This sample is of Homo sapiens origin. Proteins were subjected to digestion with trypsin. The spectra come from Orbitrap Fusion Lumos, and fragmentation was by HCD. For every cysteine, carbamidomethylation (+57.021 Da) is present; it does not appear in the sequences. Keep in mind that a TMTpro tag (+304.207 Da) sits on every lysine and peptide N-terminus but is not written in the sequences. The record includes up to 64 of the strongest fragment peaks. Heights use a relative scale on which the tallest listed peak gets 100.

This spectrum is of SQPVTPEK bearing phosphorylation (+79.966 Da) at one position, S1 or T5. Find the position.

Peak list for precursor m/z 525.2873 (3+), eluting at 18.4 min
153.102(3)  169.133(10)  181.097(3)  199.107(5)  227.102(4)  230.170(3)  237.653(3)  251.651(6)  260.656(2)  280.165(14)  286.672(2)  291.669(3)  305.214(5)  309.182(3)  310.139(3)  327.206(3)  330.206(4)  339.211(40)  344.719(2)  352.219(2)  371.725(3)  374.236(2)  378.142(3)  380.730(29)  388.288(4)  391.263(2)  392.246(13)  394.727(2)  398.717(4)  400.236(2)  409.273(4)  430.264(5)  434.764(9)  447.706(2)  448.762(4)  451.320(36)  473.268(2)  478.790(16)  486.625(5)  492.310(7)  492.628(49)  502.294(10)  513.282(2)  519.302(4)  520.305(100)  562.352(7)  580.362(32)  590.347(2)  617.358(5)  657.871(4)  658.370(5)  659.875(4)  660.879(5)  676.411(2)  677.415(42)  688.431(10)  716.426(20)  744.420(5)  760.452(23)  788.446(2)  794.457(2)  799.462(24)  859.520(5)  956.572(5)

T5 is the modified position, so the peptide reads SQPVT(+79.97)PEK. On the basis of b1 at 392.246, b2 at 520.305 and b4 at 716.426, the site that fits is T5, not S1.

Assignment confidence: 0.99
Explained peaks: 199.107 internal-PE-CO, 227.102 internal-PE, 305.214 whole tag, 330.206 y3-H2O 2+, 339.211 y3 2+, 378.142 internal-PVT(+79.97), 380.730 y4-H3PO4 2+, 392.246 b1, 430.264 y5-H3PO4 2+, 451.320 y1, 478.790 y6-H3PO4 2+, 492.310 a2, 492.628 p-H3PO4 3+, 502.294 b2-H2O, 520.305 b2, 562.352 y2-H2O, 580.362 y2, 617.358 b3, 677.415 y3, 688.431 a4, 716.426 b4, 760.452 y4-H3PO4, 799.462 b5-H3PO4, 859.520 y5-H3PO4, 956.572 y6-H3PO4